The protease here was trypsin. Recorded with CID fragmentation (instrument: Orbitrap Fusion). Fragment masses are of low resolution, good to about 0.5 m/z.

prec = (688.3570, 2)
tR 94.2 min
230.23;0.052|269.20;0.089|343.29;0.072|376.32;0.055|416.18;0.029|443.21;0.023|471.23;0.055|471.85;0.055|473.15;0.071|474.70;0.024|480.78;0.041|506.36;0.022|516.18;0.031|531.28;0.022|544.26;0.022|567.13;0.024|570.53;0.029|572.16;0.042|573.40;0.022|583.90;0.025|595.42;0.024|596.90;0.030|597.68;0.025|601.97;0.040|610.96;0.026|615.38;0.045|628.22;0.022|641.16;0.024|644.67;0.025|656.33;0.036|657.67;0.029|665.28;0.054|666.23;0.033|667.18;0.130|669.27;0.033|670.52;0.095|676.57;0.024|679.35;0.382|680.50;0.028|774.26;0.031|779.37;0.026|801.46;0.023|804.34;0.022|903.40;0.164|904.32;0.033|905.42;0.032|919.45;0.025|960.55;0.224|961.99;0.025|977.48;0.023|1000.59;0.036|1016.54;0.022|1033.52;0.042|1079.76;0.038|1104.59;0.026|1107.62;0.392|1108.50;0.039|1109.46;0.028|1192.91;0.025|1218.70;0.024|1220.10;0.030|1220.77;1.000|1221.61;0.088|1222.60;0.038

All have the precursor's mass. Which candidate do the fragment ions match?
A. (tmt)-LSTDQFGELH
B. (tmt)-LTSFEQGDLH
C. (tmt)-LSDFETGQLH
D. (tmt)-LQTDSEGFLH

Select D ((tmt)-LQTDSEGFLH). b and y ions matched to peaks: 8 for A, 6 for B, 6 for C and 15 for D.

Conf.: confident
Peak annotations:
ion	m/z
b9	1220.77
b8	1107.62
precursor-18^2+	679.35
b7	960.55
b6	903.40
b4-17	670.52
y2	269.20
b9 13C	1221.61
b1	343.29
y4	473.15
b2	471.23
y9	1033.52
b8 13C	1108.50
b6 13C	904.32
b4-18	669.27
y3	416.18
y9-17	1016.54
a3	544.26
y7	804.34